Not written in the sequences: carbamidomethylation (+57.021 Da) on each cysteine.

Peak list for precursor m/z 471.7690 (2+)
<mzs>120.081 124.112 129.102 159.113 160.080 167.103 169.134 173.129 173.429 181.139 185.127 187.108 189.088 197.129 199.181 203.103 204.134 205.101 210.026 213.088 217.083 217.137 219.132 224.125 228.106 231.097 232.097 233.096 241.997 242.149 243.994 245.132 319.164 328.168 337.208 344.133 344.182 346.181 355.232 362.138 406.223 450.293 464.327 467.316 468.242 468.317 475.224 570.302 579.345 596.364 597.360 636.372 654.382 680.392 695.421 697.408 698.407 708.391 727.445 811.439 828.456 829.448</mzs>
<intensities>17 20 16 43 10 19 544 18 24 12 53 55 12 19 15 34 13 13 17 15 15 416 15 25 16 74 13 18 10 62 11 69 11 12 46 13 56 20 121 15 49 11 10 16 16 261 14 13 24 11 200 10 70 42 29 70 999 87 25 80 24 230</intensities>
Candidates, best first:
* LMTEILGR[Label:13C(6)15N(4)]: almost certain
Modified residues: a heavy SILAC label on R8 | Monoisotopic mass: 941.5244 Da | Precursor error: -1.0 ppm | Intensity explained: 67% | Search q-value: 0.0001 | Source protein: Cleavage and polyadenylation specificity factor subunit 5 (NUDT21, O43809) | Protein's organism: Homo sapiens | Neutral mass: 941.523 Da | Residues the ladder does not order: none
Labelled peaks:
ion	m/z
y1 +R[Label:13C(6)15N(4)]	185.127
y2 +G	242.149
y3 +L	355.232
y4 +I	468.317
y5 +E	597.360
y6 +T	698.407
y7 +M	829.448
b2 +LM	245.132
b3 +T	346.181
b4 +E	475.224
y5-H2O	579.345
y6-H2O	680.392
y7-H2O	811.439
y7-H2O 2+	406.223
b3-H2O	328.168
b5-H2O	570.302
a2	217.137
int TE-CO	203.103
int MT-CO	205.101
int TE-H2O	213.088
int TE	231.097
int MT	233.096
int TEI	344.182
int MTE	362.138

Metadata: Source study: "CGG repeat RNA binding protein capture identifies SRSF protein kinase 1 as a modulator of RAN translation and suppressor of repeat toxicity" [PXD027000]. This one is from Homo sapiens. The study captures proteins bound to CGG repeat RNA inside cells to find regulators of repeat-associated non-AUG (RAN) translation in FXTAS. HEK293T cells were SILAC-labelled, with light cells expressing a PP7-tagged AUG-nLuc control RNA, medium cells a CGG100 repeat RNA and heavy cells a GGGGCC70 repeat RNA. Tagged RNAs were pulled down via FLAG-tagged PP7 coat protein under basal conditions or after thapsigargin-induced stress, in two independent experiments. Experimental condition: strain: HEK293T; material: cells; extract: FLAG pull-down of PP7-tagged RNA. The protease here was trypsin. Fragmentation was carried out by HCD, with Orbitrap Fusion as the instrument.